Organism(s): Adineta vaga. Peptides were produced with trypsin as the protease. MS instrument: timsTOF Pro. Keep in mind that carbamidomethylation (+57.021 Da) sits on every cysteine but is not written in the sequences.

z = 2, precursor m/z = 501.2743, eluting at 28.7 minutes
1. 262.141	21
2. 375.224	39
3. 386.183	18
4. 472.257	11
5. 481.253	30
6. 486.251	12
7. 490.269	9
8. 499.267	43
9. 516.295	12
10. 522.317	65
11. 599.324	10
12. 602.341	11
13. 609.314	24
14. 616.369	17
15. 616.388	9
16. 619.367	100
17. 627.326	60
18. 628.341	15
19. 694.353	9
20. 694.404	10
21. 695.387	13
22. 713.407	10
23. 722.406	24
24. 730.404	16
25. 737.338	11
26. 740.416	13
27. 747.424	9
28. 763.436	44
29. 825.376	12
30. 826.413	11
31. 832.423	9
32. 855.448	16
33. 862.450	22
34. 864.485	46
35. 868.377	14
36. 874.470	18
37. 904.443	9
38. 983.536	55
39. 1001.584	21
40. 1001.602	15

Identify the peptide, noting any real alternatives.
HTFLQLDK
Assignment confidence: firm, 99%

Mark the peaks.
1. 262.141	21 y2
2. 375.224	39 y3
3. 386.183	18 b3
4. 472.257	11 none
5. 481.253	30 b4-H2O
6. 486.251	12 none
7. 490.269	9 internal-TFLQ
8. 499.267	43 b4
9. 516.295	12 none
10. 522.317	65 none
11. 599.324	10 none
12. 602.341	11 none
13. 609.314	24 b5-H2O
14. 616.369	17 y5
15. 616.388	9 none
16. 619.367	100 none
17. 627.326	60 b5
18. 628.341	15 none
19. 694.353	9 none
20. 694.404	10 none
21. 695.387	13 none
22. 713.407	10 none
23. 722.406	24 b6-H2O
24. 730.404	16 none
25. 737.338	11 none
26. 740.416	13 b6
27. 747.424	9 none
28. 763.436	44 y6
29. 825.376	12 none
30. 826.413	11 none
31. 832.423	9 none
32. 855.448	16 none
33. 862.450	22 none
34. 864.485	46 y7
35. 868.377	14 none
36. 874.470	18 none
37. 904.443	9 none
38. 983.536	55 none
39. 1001.584	21 none
40. 1001.602	15 none

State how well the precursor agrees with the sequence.
The expected m/z is 501.2744, making the error -0.1 ppm.

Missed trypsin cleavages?
No site was missed.

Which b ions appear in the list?
b3, b4, b5 and b6.

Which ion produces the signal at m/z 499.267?
m/z 499.267 is identified as b4, representing the first 4 residues (HTFL), charge 1+.